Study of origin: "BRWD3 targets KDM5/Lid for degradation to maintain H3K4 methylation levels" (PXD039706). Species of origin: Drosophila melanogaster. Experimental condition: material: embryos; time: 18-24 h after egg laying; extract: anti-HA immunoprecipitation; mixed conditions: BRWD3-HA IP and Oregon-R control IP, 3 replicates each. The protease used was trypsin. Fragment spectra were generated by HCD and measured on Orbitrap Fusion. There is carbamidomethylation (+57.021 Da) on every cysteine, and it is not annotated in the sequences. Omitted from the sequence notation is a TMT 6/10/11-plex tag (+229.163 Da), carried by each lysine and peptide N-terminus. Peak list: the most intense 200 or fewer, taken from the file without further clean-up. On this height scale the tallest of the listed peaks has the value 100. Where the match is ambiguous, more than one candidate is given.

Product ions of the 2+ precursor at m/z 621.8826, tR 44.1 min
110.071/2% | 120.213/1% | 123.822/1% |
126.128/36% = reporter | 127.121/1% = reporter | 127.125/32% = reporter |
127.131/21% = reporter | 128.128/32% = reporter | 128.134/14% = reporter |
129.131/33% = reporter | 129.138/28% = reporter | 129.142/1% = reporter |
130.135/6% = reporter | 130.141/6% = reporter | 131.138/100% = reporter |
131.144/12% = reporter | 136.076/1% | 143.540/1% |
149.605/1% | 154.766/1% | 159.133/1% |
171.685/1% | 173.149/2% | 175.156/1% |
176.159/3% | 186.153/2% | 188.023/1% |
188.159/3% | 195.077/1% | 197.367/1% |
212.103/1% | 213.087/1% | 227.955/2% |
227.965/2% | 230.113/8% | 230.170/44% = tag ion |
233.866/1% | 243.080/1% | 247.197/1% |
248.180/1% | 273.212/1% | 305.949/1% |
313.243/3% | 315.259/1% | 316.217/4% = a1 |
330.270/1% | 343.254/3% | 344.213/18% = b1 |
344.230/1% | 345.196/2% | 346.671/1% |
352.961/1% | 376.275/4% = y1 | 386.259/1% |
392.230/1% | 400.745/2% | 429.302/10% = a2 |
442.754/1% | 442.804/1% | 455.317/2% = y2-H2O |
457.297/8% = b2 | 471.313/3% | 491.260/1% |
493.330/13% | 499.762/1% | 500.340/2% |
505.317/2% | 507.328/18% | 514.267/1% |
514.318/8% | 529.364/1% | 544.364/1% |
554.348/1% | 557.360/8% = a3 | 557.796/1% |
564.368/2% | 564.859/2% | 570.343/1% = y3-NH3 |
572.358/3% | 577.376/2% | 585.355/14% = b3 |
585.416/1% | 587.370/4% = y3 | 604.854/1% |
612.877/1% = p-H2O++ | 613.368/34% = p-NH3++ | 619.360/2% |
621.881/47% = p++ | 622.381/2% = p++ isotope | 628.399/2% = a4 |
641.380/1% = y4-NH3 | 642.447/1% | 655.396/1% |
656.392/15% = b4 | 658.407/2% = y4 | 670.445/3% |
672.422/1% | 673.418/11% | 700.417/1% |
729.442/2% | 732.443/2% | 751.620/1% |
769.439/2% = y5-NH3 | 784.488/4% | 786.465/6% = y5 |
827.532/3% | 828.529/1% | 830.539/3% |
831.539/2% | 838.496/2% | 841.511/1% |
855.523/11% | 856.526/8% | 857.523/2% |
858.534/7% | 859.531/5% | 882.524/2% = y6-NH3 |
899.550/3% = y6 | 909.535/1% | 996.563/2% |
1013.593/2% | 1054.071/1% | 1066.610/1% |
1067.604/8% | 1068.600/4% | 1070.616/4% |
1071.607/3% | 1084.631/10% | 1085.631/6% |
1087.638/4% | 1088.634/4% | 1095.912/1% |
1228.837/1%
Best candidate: NLQANPK (confidence 0.99)
Mods: only the fixed ones
Formula: C49[13C]8H97N13[15N]2O15
Explained intensity: 69%
Bond coverage: 5 of 6
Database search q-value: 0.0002
Protein: pyridoxal 5'-phosphate synthase (Dmel\CG15343, Q9W3G8)
Residues: 78-84
Species: Drosophila melanogaster
Order not fixed by the main ion series: N5-P6